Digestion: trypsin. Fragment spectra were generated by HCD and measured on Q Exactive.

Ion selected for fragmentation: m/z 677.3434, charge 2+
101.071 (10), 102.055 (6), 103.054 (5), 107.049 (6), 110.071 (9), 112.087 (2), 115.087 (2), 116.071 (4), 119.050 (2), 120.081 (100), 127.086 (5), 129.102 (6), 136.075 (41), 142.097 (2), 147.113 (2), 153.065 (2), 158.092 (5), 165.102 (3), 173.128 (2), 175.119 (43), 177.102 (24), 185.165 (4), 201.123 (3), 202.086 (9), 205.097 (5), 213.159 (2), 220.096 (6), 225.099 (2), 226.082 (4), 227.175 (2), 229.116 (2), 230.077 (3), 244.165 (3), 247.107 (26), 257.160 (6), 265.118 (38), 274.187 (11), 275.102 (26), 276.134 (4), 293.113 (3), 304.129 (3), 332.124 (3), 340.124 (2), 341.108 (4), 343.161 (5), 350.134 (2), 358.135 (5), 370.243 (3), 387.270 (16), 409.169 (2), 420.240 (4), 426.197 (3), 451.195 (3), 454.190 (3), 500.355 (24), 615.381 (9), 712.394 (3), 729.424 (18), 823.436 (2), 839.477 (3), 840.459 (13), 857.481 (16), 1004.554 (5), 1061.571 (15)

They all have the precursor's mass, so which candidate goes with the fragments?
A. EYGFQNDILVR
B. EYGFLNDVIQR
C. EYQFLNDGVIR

Candidate A: EYGFQNDILVR. Matched b and y ions per candidate: 11 for A, 6 for B and 4 for C.

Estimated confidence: 99%
Fragment ions:
- F immonium, 120.081
- y1, 175.119
- Y immonium, 136.075
- a2, 265.118
- b2-H2O, 275.102
- y4, 500.355
- int GF-CO, 177.102
- y6, 729.424
- y7, 857.481
- y3, 387.270
- y9, 1061.571
- y7-NH3, 840.459
- y2, 274.187
- Q immonium, 101.071
- y5, 615.381
- a1, 102.055
- y2-NH3, 257.160
- y1-NH3, 158.092
- int GF, 205.097
- int NDI, 343.161
- int QND, 358.135
- y8, 1004.554
- y7-H2O 2+, 420.240
- int LV-CO, 185.165
- int FQ, 276.134
- int ND, 230.077
- b2, 293.113
- y3-NH3, 370.243
- y6-NH3, 712.394
- y7-H2O, 839.477
- int DI-CO, 201.123
- b3-H2O, 332.124
- R-NH3 immonium, 112.087
- b3, 350.134
- int LV, 213.159
- int IL, 227.175
- int DI, 229.116